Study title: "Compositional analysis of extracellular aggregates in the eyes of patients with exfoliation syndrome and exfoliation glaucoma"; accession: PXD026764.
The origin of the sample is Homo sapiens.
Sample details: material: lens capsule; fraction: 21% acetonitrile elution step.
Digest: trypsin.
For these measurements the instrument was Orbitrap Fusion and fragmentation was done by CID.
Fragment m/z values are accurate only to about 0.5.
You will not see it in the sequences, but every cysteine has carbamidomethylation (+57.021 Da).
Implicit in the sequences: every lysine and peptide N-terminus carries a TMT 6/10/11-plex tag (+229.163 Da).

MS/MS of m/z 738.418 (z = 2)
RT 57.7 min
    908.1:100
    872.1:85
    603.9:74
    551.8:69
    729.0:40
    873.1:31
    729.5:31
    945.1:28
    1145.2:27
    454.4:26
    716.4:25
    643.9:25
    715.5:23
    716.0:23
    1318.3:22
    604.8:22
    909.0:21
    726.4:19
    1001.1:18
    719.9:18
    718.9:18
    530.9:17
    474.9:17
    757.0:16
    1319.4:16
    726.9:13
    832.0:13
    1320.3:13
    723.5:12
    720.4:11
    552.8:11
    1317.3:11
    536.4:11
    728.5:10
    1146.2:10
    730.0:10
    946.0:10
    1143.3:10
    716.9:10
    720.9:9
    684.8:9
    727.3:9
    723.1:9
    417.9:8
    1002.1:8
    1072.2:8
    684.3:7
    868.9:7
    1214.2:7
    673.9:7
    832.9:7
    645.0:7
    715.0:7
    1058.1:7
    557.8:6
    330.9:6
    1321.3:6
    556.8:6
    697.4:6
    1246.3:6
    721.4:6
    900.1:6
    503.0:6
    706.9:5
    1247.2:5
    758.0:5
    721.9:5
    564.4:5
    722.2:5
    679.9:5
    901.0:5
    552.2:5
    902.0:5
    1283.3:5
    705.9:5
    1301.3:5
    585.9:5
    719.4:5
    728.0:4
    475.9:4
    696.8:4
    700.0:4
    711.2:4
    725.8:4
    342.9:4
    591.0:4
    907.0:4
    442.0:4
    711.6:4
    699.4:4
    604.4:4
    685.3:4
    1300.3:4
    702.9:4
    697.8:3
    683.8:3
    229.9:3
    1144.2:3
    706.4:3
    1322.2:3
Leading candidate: TSILIDEAAASR [almost certain, 99%]
Elemental formula: C60[13C]4H111N16[15N]O22 | Calculated monoisotopic mass: 1474.8194 Da | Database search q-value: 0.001 | Protein's organism: Homo sapiens | Neutral mass: 1474.821 Da | Order not fixed by the main ion series: none
Annotated peaks: 872.1: b6, 603.9: y6, 729.0: parent-H2O^2, 873.1: b6 iso1, 945.1: y9, 1145.2: y11, 643.9: b4, 1001.1: b7, 718.9: y7, 530.9: b3, 474.9: y5, 757.0: b5, 832.0: y8, 1146.2: y11 iso1, 946.0: y9 iso1, 1143.3: b9, 417.9: b2, 1002.1: b7 iso1, 1072.2: b8, 1214.2: b10, 832.9: y8 iso1, 645.0: b4 iso1, 1058.1: y10, 330.9: b1, 503.0: a3, 758.0: b5 iso1, 1283.3: b11-H2O, 1301.3: b11, 585.9: y6-H2O, 475.9: y5 iso1, 1144.2: b9 iso1